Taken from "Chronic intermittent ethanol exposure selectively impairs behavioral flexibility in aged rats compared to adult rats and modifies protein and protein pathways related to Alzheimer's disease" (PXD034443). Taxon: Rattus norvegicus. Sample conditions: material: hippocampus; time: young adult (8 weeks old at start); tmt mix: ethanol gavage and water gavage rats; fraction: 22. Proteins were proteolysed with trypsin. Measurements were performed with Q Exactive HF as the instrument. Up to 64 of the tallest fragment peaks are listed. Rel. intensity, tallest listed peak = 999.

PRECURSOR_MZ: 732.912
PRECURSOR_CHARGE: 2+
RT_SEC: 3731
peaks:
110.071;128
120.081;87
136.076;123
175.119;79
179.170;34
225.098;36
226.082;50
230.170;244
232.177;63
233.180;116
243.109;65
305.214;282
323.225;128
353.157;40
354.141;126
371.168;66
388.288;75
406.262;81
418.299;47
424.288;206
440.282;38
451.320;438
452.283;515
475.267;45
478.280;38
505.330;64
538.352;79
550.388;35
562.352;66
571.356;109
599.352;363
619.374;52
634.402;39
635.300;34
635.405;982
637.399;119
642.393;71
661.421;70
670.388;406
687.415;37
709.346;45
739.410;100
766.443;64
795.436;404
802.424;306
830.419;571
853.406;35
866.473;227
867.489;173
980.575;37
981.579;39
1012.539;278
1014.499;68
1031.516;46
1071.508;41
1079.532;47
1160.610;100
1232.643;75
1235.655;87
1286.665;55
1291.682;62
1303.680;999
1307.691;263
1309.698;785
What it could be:
1) (+304.21)-FFAC(+57.02)PSK(+304.21) [confident, 99%]
Modifications: a TMTpro tag on the N-terminus, carbamidomethylation on C4 and a TMTpro tag on K7
Formula: C56[13C]14H107N11[15N]4O16S
Share of listed intensity explained: 48%
Cleavages seen: 6 of 6
Order taken from the database: none
What each peak is: 120.081 = F immonium, 305.214 = tag ion, 424.288 = a(1)+, 451.320 = y(1)+, 452.283 = b(1)+, 538.352 = y(2)+, 571.356 = a(2)+, 599.352 = b(2)+, 635.405 = y(3)+, 642.393 = a(3)+, 670.388 = b(3)+, 795.436 = y(4)+, 802.424 = a(4)+, 830.419 = b(4)+, 866.473 = y(5)+, 1014.499 = b(6)+